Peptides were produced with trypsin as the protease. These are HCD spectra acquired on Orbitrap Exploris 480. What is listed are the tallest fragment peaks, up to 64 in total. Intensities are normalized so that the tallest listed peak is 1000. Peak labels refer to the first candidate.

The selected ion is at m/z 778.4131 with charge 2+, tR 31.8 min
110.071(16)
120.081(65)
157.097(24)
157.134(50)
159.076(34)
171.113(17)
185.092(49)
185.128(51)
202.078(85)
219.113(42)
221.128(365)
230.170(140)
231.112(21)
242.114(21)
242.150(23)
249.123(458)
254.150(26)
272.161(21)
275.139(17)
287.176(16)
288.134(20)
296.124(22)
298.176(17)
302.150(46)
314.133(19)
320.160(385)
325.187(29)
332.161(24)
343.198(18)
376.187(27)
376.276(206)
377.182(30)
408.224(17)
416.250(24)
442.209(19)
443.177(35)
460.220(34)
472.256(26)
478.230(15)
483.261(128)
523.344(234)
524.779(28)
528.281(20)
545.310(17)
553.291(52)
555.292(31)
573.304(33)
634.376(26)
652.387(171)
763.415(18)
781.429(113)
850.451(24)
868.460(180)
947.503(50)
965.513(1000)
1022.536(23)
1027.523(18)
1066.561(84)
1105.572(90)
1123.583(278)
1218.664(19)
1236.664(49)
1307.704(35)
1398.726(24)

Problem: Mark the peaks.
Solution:
376.276,y1
523.344,y2
652.387,y3
781.429,y4
868.460,y5
965.513,y6
483.261,y6^2
1066.561,y7
1123.583,y8
1236.664,y9
1307.704,y10
249.123,b2
320.160,b3
634.376,y3-18
763.415,y4-18
850.451,y5-18
947.503,y6-18
524.779,y7-18^2
1105.572,y8-18
553.291,y8-18^2
1218.664,y9-18
231.112,b2-18
302.150,b3-18
472.256,b5-18
573.304,b6-18
221.128,a2
157.097,internal PS-28
157.134,internal AL-28
159.076,internal GT
171.113,internal LG
185.092,internal PS
185.128,internal AL
219.113,internal FA
242.150,internal ALG
254.150,internal LGT-18
272.161,internal LGT
296.124,internal PSE-18
314.133,internal PSE
343.198,internal ALGT
443.177,internal PSEE
120.081,immonium F
230.170,whole tag

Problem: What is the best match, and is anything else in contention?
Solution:
1. TFALGTPSEEFK(tmt), 99%